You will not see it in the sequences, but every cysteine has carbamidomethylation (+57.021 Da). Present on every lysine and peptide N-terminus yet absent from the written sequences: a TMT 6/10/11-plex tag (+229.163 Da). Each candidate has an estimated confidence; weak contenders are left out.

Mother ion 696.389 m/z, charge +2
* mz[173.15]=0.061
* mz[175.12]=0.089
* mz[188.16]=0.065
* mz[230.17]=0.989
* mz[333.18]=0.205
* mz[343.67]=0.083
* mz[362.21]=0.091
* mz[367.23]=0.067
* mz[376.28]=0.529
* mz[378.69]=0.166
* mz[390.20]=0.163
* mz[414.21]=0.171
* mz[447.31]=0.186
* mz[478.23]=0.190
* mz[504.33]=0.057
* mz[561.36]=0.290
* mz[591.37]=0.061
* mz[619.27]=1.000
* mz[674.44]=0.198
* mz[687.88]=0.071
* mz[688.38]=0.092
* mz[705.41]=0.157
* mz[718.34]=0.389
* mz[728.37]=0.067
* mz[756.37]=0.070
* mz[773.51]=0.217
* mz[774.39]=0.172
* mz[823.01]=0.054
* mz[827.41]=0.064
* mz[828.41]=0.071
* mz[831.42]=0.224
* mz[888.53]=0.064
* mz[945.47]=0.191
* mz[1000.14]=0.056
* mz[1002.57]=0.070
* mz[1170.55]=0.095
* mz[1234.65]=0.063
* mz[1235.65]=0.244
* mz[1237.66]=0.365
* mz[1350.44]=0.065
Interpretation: CNDVINAK
Chance of being right: 0.99
Competing matches: -
Mods: only the fixed ones
Formula: C53[13C]8H104N14[15N]2O18S
Monoisotopic mass: 1390.7644 Da
Share of listed intensity explained: 63%
Taxon: Homo sapiens
Measured neutral mass: 1390.763 Da
Assigned peaks: cleaved tag 230.17; a1 362.21; y1 376.28; b1 390.20; y2 447.31; y3 561.36; b3 619.27; y4 674.44; prec-NH3^2 687.88; prec-NH3^2 M+1 688.38; b4 718.34; y5 773.51; b5 831.42; y6 888.53; b6 945.47; y7 1002.57

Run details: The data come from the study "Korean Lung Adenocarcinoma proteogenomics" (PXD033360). The sample was prepared from Homo sapiens. Experimental condition: material: lung tissue; clinical group: never-smoker lung adenocarcinoma without EGFR or ALK alteration; extract: tryptic peptides, high-pH reversed-phase fraction, global proteome; fraction: 14. Protease: trypsin. Run on Q Exactive, fragmented with HCD.